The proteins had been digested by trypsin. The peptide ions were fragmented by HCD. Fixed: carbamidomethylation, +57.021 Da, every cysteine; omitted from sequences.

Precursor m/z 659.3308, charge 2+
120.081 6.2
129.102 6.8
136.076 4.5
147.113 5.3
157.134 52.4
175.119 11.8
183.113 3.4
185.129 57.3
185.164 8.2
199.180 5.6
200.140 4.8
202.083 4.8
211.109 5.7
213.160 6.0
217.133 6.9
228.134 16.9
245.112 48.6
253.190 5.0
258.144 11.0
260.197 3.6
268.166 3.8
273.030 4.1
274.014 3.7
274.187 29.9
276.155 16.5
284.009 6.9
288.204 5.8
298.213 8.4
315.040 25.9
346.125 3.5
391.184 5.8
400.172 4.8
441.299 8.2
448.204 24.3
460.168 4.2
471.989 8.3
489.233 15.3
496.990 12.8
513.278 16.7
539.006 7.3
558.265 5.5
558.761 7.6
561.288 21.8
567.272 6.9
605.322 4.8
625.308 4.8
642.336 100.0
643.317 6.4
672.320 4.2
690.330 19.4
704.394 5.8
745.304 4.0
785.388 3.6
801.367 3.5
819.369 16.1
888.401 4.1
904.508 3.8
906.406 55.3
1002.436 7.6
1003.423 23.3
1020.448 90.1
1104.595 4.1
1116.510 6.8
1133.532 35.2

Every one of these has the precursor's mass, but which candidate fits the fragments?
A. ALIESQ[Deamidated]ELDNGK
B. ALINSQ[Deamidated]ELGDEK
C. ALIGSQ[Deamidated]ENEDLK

B, which is ALINSQ[Deamidated]ELGDEK. b and y ion matches: 7 for A, 13 for B and 7 for C.

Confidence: high
Ion assignments: y9 1020.448, b2 185.129, y8 906.406, a2 157.134, y10 1133.532, y4 448.204, y9-NH3 1003.423, y5 561.288, y6 690.330, internal-IN 228.134, y2 276.155, y7 819.369, y2-H2O 258.144, b3 298.213, y9-H2O 1002.436, y10-NH3²⁺ 558.761, y10²⁺ 567.272, y10-NH3 1116.510, y1-H2O 129.102, y3 391.184, y10-H2O²⁺ 558.265, y1 147.113, internal-IN-CO 200.140, internal-NS 202.083, y6-H2O 672.320, internal-NSQ[Deamidated]E 460.168, y8-H2O 888.401, y7-H2O 801.367, internal-SQ[Deamidated]E 346.125